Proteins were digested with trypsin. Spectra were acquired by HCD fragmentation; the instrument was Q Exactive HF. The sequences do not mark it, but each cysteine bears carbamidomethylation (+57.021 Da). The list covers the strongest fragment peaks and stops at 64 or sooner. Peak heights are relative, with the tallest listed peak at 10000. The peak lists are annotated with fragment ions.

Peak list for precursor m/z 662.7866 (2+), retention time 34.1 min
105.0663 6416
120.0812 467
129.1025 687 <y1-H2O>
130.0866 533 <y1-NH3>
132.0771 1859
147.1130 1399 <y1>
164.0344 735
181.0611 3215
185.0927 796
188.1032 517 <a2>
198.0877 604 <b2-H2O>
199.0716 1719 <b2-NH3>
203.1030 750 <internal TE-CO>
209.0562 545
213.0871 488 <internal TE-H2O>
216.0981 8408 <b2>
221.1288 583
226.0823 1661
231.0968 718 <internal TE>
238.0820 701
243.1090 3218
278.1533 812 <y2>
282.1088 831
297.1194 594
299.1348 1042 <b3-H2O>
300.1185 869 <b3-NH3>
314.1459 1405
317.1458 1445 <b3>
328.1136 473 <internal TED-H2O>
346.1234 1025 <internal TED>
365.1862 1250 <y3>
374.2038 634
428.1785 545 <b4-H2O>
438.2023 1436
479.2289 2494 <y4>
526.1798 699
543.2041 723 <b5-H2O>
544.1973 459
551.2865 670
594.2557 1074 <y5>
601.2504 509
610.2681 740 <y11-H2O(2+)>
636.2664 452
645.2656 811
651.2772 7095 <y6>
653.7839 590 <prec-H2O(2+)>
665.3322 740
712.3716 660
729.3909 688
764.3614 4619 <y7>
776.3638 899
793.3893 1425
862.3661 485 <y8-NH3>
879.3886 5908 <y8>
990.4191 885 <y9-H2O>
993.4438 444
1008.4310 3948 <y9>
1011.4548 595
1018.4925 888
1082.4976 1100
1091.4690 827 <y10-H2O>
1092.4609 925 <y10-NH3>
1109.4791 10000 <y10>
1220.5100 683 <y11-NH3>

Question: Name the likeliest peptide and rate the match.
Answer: SQTEDLGDNSMK (0.99)

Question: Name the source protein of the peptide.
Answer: Uncharacterized protein (PBR_2486, D8DZC6), residues 576 to 587.

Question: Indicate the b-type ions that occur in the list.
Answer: b2 and b3.

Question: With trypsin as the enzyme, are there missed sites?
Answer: No.